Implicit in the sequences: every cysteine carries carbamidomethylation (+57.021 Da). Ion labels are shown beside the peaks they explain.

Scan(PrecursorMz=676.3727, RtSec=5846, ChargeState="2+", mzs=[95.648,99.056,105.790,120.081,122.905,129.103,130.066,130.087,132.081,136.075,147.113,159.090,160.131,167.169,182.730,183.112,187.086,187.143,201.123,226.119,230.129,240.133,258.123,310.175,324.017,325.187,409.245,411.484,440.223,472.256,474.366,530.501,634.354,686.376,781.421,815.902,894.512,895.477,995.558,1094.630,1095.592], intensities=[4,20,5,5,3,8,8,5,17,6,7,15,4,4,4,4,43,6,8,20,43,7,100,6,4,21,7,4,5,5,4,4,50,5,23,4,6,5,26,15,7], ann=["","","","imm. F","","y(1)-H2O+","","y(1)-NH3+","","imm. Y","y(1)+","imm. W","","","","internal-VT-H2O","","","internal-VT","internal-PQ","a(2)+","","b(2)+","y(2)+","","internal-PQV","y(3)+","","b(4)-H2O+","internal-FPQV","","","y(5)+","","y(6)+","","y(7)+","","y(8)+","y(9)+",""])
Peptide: AWVTLFPQVYK - firm
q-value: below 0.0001
Protein's organism: Saccharomyces cerevisiae
Residues whose order the peaks leave open: A1-W2, P7-Q8

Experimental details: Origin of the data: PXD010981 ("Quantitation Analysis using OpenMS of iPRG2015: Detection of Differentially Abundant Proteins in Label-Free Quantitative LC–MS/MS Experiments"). This sample is of Saccharomyces cerevisiae origin. Conditions of this sample: strain: S288c (ATCC 204508); material: tryptic digest of whole cells with spiked-in protein digests; spike-in mixture: sample 1. The peptides result from digestion with trypsin. Instrument and fragmentation method: Q Exactive, HCD.